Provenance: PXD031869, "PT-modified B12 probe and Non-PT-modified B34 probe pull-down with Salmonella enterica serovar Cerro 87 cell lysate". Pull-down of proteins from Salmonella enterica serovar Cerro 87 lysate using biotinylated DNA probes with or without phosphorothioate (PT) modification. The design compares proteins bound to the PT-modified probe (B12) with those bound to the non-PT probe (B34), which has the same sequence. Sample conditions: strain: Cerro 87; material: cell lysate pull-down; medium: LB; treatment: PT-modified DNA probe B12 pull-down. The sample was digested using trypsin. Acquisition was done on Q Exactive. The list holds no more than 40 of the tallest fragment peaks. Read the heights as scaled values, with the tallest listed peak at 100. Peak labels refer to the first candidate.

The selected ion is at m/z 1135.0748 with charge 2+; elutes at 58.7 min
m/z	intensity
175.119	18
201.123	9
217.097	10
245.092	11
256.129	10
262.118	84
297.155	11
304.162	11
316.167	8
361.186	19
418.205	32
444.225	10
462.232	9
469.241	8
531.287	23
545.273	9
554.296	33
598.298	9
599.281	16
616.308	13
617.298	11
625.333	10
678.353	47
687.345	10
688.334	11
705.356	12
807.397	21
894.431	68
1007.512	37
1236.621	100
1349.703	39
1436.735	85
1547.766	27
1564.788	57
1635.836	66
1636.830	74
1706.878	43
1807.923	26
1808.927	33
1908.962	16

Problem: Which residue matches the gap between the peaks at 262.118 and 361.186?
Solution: Delta = 99.068; match: valine (V) (residue mass 99.068).

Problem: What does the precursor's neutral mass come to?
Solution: 2268.135 Da, calculated as (m/z − 1.00728) × 2.

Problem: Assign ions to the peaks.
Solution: 175.12 -> y1+ +R, 304.16 -> y2+ +E, 418.21 -> y3+ +N, 531.29 -> y4+ +L, 678.35 -> y5+ +F, 807.40 -> y6+ +E, 894.43 -> y7+ +S, 1007.51 -> y8+ +L, 1236.62 -> y10+ +TQ, 1349.70 -> y11+ +I, 1436.74 -> y12+ +S, 1564.79 -> y13+ +Q, 1635.84 -> y14+ +A, 1706.88 -> y15+ +A, 1807.92 -> y16+ +T, 1908.96 -> y17+ +T, 262.12 -> b2+ +FN, 361.19 -> b3+ +V, 462.23 -> b4+ +T, 705.36 -> b7+ +TAA, 1547.77 -> y13-NH3+, 245.09 -> b2-NH3+, 444.23 -> b4-H2O+, 545.27 -> b5-H2O+, 616.31 -> b6-H2O+, 617.30 -> b6-NH3+, 687.35 -> b7-H2O+, 688.33 -> b7-NH3+, 201.12 -> VT internal, 1636.83 -> y14+ iso1, 1808.93 -> y16+ iso1

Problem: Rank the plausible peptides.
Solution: FNVTTAAQSITQLSEFLNER [0.99]

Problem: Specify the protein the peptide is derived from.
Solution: Glycerol-3-phosphate dehydrogenase (glpA, A0A2T9QC07), residues 486 to 505 (other genes whose proteins hold it: 2).